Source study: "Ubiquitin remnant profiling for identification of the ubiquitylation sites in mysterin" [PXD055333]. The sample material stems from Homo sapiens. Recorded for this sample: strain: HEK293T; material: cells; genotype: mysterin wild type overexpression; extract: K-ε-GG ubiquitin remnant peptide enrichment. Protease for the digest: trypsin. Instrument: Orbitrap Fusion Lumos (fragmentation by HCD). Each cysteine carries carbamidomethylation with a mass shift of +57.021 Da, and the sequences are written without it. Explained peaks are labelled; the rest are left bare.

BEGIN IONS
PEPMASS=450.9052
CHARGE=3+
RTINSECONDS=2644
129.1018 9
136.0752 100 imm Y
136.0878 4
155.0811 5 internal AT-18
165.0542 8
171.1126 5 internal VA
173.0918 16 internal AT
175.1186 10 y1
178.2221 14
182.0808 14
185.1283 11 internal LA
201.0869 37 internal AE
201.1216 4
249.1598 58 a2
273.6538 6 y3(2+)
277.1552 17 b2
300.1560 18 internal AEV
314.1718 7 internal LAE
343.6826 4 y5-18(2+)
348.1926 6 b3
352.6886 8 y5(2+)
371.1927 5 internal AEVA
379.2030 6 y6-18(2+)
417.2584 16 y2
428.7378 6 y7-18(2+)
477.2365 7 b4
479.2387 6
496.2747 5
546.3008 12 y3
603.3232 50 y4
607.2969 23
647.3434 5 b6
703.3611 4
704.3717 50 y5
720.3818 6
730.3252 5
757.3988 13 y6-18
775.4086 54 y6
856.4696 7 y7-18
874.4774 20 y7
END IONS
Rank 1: YLAEVATGEK(gg)R
Estimated confidence: 0.99
Formula: C58H95N17O20 | Precursor error: -0.1 ppm | Intensity explained: 85% | Backbone bonds with an ion: 9 of 10 | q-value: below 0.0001 | From protein: 14-3-3 protein gamma (YWHAG, P61981) | Protein positions: 133-143 | Taxon: Homo sapiens | Observed mass: 1349.694 Da